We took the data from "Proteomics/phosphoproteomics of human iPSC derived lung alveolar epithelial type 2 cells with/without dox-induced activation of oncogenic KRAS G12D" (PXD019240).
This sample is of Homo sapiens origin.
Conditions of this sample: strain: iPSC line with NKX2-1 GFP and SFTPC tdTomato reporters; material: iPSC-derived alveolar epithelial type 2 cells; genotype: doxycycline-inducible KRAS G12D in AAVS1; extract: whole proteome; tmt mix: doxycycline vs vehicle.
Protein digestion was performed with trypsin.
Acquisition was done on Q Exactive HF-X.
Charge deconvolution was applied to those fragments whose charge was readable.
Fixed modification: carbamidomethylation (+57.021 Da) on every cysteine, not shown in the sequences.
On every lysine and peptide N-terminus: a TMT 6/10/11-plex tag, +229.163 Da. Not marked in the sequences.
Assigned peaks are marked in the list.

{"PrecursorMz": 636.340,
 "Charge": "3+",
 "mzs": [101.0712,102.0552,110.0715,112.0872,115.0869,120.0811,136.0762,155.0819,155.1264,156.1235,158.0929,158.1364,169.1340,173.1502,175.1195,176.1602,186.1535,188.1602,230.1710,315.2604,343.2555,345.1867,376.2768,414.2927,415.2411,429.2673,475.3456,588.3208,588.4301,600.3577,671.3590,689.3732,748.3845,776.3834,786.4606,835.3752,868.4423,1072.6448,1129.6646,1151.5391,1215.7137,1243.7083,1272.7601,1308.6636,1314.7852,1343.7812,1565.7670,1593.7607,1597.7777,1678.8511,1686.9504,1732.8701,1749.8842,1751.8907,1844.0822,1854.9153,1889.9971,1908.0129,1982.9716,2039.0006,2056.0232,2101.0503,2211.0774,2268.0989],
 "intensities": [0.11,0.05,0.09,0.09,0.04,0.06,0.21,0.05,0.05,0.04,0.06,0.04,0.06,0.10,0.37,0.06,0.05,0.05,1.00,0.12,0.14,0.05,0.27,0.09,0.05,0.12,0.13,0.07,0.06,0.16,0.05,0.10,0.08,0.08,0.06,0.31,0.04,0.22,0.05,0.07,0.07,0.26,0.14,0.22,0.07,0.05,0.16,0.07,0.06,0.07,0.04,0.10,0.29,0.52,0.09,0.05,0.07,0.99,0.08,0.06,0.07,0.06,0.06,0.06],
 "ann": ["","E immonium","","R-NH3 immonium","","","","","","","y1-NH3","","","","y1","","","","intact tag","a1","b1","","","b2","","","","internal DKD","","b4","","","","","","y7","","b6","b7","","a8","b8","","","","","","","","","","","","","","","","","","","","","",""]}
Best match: LAADKDGNVTCER
Assignment confidence: firm, 99%
Mods: only the fixed ones
Chemical formula: C73[13C]8H137N21[15N]2O27S
Calculated monoisotopic mass: 1905.9984 Da
Matched intensity: 35%
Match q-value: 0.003
Species: Homo sapiens
Neutral mass: 1905.998 Da
Peptide ends: one end was not made by the enzyme